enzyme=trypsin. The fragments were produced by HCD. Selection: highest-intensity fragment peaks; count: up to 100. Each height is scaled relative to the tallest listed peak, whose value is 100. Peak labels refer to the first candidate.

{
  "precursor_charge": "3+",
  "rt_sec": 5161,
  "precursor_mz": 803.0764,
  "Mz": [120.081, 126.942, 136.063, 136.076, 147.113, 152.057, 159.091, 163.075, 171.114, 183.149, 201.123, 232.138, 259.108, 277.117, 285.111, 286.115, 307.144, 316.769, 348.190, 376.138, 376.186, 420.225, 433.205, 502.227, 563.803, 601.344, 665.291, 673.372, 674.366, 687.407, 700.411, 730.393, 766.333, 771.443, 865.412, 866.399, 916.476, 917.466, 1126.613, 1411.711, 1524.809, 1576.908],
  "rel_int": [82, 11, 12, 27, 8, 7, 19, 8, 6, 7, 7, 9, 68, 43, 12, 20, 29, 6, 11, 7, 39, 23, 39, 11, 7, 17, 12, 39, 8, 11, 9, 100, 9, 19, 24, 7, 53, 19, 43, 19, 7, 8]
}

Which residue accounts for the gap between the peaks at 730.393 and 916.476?
Difference 186.083, in line with tryptophan (W) (residue mass 186.079).

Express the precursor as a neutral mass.
That works out to 2406.207 Da: (m/z − 1.00728) × 3.

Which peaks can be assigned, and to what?
147.11 y1; 307.14 y2; 420.23 y3; 673.37 y6; 730.39 y7; 916.48 y8; 1126.61 y10; 563.80 y10++; 1411.71 y14; 1524.81 y15; 277.12 b2; 376.19 b3; 433.21 b4; 259.11 b2-H2O; 502.23 b5-H2O; 665.29 b6-H2O; 766.33 b7-H2O; 865.41 b8-H2O; 348.19 a3; 171.11 IG internal; 201.12 TV internal; 286.12 GGGN internal; 120.08 imm. F; 136.08 imm. Y; 159.09 imm. W

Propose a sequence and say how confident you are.
(+42.01)-SFVGSYTVIGGGNPLWGPGVIC(+57.02)K, probability 0.99

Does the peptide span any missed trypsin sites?
No missed cleavages.

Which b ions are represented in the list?
b2, b3 and b4.

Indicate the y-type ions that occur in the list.
y1, y2, y3, y6, y7, y8, y10, y14 and y15.